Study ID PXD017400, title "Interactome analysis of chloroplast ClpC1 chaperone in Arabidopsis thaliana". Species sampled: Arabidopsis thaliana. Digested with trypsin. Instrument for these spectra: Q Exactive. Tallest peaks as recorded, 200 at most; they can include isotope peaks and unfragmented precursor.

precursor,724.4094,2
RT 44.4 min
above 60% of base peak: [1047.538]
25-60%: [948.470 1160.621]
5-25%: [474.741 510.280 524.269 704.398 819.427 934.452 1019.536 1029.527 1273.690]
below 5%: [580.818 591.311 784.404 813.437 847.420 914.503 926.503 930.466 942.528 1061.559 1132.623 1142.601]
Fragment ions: [(591.311, "b5"), (704.398, "b6 +I"), (819.427, "b7 +D"), (948.470, "b8 +E"), (474.741, "b8++"), (1047.538, "b9 +V"), (524.269, "b9++"), (1160.621, "b10 +I"), (580.818, "b10++"), (1273.690, "b11 +L"), (930.466, "b8-H2O"), (1029.527, "b9-H2O"), (1142.601, "b10-H2O"), (1019.536, "a9"), (1132.623, "a10")]
Top candidate: LSFKDIDEVILVG, probability 99%
Modifications: none; Formula: C67H110N14O21; Theoretical neutral mass: 1446.7970 Da; Precursor error: +5.0 ppm; Cleavages seen: 7 of 12; Precursor neutral mass: 1446.804 Da; Cleavage: one end was not made by the enzyme; Residues whose order the peaks leave open: L1-D5, V12-G13